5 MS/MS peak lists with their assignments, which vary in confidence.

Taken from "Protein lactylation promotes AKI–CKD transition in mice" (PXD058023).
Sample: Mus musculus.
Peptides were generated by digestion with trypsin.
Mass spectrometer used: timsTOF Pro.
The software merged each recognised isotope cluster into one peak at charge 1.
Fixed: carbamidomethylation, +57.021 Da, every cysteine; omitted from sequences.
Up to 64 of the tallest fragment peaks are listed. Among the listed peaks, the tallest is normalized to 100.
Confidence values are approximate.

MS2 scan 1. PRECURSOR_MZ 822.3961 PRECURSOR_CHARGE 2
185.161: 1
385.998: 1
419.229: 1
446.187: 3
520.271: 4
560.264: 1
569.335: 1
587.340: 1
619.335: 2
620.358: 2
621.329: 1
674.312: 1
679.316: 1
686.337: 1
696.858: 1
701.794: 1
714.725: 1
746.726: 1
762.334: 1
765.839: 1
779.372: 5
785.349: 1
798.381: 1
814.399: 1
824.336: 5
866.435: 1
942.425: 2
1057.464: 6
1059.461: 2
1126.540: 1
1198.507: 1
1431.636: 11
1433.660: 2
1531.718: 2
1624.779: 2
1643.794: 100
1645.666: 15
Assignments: y4 = 419.229 | y5 = 520.271 | y6 = 619.335 | y7 = 779.372 | y8 = 942.425 | y9 = 1057.464 | y12 = 1431.636 | b5 = 587.340 | y7-NH3 = 762.334 | b5-H2O = 569.335 | a2 = 185.161 | prec = 1643.794
Peptide call: IVSSK(lac)DYCVTANSK
Est. probability: 75%
Alternatives: none of these (25%)

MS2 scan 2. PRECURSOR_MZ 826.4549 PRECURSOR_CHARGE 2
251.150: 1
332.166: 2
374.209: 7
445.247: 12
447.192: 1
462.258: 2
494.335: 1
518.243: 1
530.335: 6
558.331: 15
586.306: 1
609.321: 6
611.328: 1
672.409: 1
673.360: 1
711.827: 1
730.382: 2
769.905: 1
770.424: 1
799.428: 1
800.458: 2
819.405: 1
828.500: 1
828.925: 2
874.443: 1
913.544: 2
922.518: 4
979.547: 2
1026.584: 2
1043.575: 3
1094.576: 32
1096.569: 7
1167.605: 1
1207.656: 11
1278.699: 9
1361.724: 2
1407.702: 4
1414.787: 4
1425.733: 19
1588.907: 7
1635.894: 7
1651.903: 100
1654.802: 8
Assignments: y4 = 462.258 | y5 = 609.321 | y7 = 922.518 | y8 = 979.547 | y9 = 1094.576 | y10 = 1207.656 | y11 = 1278.699 | y12 = 1425.733 | y13++ = 769.905 | b3 = 374.209 | b4 = 445.247 | b5 = 558.331 | b6 = 673.360 | b7 = 730.382 | b9 = 1043.575 | y12-CH4SO = 1361.724 | y12-H2O = 1407.702 | b5-CH4SO = 494.335 | a5 = 530.335 | prec = 1651.903 | internal LM(ox)A = 332.166 | internal M(ox)AIN(deam) = 447.192
Peptide call: ILM(ox)AIN(deam)GK(hib)VFDVTK
Est. probability: 90%
Alternatives: none
Mods: oxidation on M3, deamidation on N6 and hydroxyisobutyrylation on K8 | Bond coverage: 9 of 13

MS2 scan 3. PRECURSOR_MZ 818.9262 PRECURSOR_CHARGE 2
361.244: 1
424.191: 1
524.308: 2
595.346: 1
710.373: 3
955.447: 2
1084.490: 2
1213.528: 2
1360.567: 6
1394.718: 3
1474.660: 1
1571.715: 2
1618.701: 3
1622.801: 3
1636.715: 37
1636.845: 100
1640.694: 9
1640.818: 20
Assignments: y11 = 1394.718 | prec = 1636.845
Peptide call: IETDKENAEVKFK(hib)
Est. probability: 15%
Alternatives: IETDKENAEVK(hib)FK (10%); IETDK(hib)ENAEVKFK (10%); none of these (65%)
These differ only in where the modification sits.

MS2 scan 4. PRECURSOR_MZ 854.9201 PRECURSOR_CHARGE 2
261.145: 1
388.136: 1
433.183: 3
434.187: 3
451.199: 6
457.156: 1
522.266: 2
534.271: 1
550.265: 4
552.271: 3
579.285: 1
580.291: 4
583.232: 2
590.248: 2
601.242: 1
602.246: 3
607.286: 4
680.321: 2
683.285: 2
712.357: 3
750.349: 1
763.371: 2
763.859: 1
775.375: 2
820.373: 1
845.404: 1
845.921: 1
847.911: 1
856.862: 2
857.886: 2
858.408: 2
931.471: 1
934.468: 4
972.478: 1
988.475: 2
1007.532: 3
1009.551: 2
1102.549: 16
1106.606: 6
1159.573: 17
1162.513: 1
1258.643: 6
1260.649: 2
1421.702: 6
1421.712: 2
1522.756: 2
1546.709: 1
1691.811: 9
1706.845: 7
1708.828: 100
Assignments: y4 = 534.271 | y7 = 934.468 | y9 = 1102.549 | y10 = 1159.573 | y10++ = 580.291 | y11 = 1258.643 | y12 = 1421.702 | y13 = 1522.756 | b3 = 451.199 | b4 = 550.265 | b5 = 607.286 | b7 = 775.375 | y8-NH3 = 988.475 | b3-H2O = 433.183 | b10-H2O++ = 579.285 | prec-H2O++ = 845.921 | prec = 1708.828
Peptide call: WTYVGPAGEK(hib)NWSK
Est. probability: 85%
Alternatives: none of these (15%)
Mods: hydroxyisobutyrylation on K10 | Bond coverage: 7 of 13 | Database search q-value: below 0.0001

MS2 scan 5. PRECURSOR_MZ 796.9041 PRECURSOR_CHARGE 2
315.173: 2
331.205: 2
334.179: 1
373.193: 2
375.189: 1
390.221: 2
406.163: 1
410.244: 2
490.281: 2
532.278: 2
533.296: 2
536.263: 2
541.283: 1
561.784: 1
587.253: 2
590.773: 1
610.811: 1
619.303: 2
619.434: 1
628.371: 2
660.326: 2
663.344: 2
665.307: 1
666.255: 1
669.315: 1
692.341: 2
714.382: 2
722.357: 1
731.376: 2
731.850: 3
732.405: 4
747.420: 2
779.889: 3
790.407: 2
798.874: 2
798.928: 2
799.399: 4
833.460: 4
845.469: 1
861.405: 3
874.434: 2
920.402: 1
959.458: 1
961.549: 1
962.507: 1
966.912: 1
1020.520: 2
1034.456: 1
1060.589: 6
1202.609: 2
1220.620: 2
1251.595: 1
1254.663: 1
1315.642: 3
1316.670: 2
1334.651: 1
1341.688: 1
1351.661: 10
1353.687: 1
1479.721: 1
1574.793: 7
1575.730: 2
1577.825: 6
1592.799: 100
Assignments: y3 = 490.281 | y5 = 732.405 | y6 = 833.460 | y8 = 1060.589 | y9 = 1220.620 | y9++ = 610.811 | y10 = 1351.661 | y11 = 1479.721 | b3 = 373.193 | b7 = 861.405 | y9-H2O = 1202.609 | y10-NH3 = 1334.651 | y11-NH3++ = 731.850 | prec = 1592.799
Peptide call: LQMCVQTLEK(hib)EK
Est. probability: 45%
Alternatives: LQMCVQTLEKEK(hib) (40%); none of these (15%)
These differ only in where the modification sits.